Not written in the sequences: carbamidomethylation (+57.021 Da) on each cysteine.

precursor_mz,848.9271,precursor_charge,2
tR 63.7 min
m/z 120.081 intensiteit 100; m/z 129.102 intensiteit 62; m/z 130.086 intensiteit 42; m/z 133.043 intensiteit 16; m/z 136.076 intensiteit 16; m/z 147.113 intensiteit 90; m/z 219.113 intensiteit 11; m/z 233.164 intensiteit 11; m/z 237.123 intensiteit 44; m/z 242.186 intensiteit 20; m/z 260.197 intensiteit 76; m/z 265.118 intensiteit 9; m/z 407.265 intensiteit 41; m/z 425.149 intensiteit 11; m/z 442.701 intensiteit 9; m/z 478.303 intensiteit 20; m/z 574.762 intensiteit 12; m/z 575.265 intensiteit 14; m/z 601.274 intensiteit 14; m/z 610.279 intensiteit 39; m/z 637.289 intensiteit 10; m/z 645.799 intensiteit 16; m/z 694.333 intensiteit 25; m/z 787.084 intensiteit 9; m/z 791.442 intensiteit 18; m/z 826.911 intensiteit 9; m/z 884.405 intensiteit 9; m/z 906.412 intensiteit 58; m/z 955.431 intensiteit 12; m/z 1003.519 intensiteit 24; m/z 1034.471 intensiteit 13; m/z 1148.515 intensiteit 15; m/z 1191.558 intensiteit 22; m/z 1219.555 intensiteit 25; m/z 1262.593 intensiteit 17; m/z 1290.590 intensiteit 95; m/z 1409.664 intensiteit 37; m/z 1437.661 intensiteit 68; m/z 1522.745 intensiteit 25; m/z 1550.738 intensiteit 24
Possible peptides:
- TYCIRPDQNAAFLK (confident)
Modifications: only the fixed ones
Calculated monoisotopic mass: 1695.8403 Da
Intensity explained: 95%
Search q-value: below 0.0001
Source protein: Nipsnap homolog 3A (NIPSNAP3B, A0A8P4KEW4)
Taxon: Dicentrarchus labrax
Observed mass: 1695.840 Da
Residues the ladder does not order: T1-Y2, I4-R5, P6-D7
Fragment matches:
ion	m/z
imm(F)	120.081
y1-H2O	129.102
y1-NH3	130.086
imm(C(cam))	133.043
imm(Y)	136.076
y1	147.113
AF internal	219.113
a2	237.123
y2-H2O	242.186
y2	260.197
b2	265.118
y3	407.265
b3	425.149
y4	478.303
b9^2	574.762
b9^2 M+1	575.265
b10-H2O^2	601.274
b10^2	610.279
b11-NH3^2	637.289
b11^2	645.799
b5	694.333
y7	791.442
b7	906.412
y9	1003.519
b8	1034.471
b9	1148.515
a10	1191.558
b10	1219.555
a11	1262.593
b11	1290.590
a12	1409.664
b12	1437.661
a13	1522.745
b13	1550.738

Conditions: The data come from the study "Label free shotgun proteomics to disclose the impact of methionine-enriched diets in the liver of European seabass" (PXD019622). Sample source (organism): Dicentrarchus labrax. Conditions of this sample: material: liver; time: 85 days of feeding. Protease: trypsin. Measurements were performed with Q Exactive as the instrument.